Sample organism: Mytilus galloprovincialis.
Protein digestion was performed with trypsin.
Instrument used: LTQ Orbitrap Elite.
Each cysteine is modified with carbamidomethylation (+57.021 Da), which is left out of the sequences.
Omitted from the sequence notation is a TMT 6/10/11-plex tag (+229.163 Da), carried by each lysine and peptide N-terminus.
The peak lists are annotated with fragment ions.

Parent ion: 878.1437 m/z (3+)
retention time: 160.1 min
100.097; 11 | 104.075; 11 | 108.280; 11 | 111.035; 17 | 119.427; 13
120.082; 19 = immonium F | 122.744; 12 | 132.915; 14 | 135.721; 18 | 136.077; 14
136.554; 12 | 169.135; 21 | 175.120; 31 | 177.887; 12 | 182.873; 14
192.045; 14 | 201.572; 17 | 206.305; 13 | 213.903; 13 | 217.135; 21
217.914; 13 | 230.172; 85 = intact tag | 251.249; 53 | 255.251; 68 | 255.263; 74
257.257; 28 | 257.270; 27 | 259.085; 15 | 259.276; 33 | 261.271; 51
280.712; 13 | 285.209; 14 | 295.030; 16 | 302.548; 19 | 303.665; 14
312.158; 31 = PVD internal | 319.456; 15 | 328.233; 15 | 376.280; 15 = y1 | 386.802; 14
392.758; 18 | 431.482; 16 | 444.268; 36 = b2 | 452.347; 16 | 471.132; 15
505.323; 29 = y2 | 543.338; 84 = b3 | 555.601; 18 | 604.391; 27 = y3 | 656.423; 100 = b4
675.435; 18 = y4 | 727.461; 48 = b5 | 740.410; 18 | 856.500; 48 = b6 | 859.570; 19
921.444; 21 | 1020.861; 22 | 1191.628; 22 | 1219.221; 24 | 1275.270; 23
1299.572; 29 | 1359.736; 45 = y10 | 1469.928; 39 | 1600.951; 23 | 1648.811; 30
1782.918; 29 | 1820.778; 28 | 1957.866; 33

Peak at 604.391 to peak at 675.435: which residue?
They sit 71.044 apart, and that matches alanine (A) (residue mass 71.037).

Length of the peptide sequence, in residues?
The peptide is 20 residues long.

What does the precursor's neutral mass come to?
2631.409 Da, obtained as 3 × (m/z − 1.00728).

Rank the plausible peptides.
* DVVIAECGSLPVDEPFAVEK: 0.90